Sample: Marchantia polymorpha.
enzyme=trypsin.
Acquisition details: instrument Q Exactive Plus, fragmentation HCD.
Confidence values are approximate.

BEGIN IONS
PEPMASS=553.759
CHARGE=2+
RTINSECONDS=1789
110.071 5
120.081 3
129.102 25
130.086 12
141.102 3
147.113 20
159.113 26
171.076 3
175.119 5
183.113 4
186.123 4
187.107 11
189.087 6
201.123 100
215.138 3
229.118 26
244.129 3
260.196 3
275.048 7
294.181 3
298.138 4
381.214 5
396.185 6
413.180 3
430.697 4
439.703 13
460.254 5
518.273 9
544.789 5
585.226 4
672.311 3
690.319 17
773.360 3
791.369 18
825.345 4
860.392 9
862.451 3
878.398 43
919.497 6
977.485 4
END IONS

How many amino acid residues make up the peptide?
Number of residues: 10.

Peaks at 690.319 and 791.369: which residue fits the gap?
Observed difference: 101.050. Matching residue: threonine (T). Residue mass: 101.048.

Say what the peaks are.
110.071 imm H, 120.081 imm F, 129.102 y1-H2O, 130.086 y1-NH3, 147.113 y1, 171.076 int ST-H2O, 189.087 int ST, 201.123 a2, 229.118 b2, 294.181 y2, 298.138 b3-H2O, 381.214 y3, 396.185 y7²⁺, 430.697 y8-H2O²⁺, 439.703 y8²⁺, 518.273 y4, 672.311 y6-H2O, 690.319 y6, 773.360 y7-H2O, 791.369 y7, 860.392 y8-H2O, 878.398 y8

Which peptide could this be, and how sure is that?
DLSTGDHSFK
Estimated confidence: near certain, 99%

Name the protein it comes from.
glucan endo-1,3-beta-D-glucosidase (AXG93_3856s1210, A0A176VXJ8), residues 180 to 189; the same sequence is also encoded elsewhere (other genes: 1).